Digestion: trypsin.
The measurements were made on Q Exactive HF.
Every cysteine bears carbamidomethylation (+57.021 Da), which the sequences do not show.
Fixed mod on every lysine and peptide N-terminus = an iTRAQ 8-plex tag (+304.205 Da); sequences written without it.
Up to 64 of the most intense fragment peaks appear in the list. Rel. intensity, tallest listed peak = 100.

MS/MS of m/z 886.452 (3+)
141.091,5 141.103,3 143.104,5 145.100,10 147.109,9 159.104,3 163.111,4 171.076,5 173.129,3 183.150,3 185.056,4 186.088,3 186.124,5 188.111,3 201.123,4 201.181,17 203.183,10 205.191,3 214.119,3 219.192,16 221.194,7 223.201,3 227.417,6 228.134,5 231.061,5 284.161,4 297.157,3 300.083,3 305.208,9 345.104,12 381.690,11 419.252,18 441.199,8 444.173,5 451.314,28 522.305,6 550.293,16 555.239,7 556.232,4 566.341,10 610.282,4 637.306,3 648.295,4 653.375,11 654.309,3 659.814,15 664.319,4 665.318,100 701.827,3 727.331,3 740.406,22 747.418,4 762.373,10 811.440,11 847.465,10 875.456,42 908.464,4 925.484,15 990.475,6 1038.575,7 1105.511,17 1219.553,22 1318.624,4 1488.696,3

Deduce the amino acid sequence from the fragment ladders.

Given a precursor m/z of 886.452 and a charge of 3+, the neutral mass equals 2656.334 Da.

y ladder from the C-terminus, baseline water + proton = 19.018:
y1 451.314: +432.296 = K(+304.21)
y2 566.341: +115.027 = D
y3 653.375: +87.034 = S
y4 740.406: +87.031 = S
y5 811.440: +71.034 = A
y6 925.484: +114.044 = N
y7 1038.575: +113.091 = L/I
How far from the last y ion to MH+? 1618.77 = an unread stretch

From a start of one proton (1.007), the b ions read from the N-terminal end:
b1 419.252: +418.245 = N with the terminal +304.21
b2 550.293: +131.041 = M
b3 665.318: +115.025 = D
b4 762.373: +97.055 = P
b5 875.456: +113.083 = L/I
b6 990.475: +115.019 = maybe D
b7 1105.511: +115.036 = D
b8 1219.553: +114.042 = N
b9 1318.624: +99.071 = V

Across the two ladders, b 1318.624 to the complement of y 1038.575: 301.15 = an unread stretch

Sequence with mass gaps: NMDPL[115.019 Da]DNV[301.15 Da]LNASSDK. Leu and Ile weigh the same, so both are written L.

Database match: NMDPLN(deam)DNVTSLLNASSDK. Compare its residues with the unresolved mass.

Gap 115.019 -> N(deam) (115.027)
Gap 301.15 -> TSL (301.164)
The peptide's calculated mass is 2656.348 Da.

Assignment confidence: 0.98
Fragment assignments: 451.314 [y1] | 566.341 [y2] | 653.375 [y3] | 740.406 [y4] | 811.440 [y5] | 925.484 [y6] | 1038.575 [y7] | 419.252 [b1] | 550.293 [b2] | 665.318 [b3] | 762.373 [b4] | 875.456 [b5] | 990.475 [b6] | 1105.511 [b7] | 1219.553 [b8] | 1318.624 [b9] | 908.464 [y6-NH3] | 648.295 [b3-NH3] | 1488.696 [b11-H2O] | 522.305 [a2] | 847.465 [a5] | 173.129 [int VT-CO] | 186.088 [int NA] | 186.124 [int NV-CO] | 201.123 [int VT] | 214.119 [int NV] | 228.134 [int LN] | 231.061 [int N(deam)D] | 345.104 [int N(deam)DN] | 441.199 [int DPLN(deam)] | 444.173 [int N(deam)DNV] | 555.239 [int PLN(deam)DN] | 654.309 [int PLN(deam)DNV] | 305.208 [whole tag]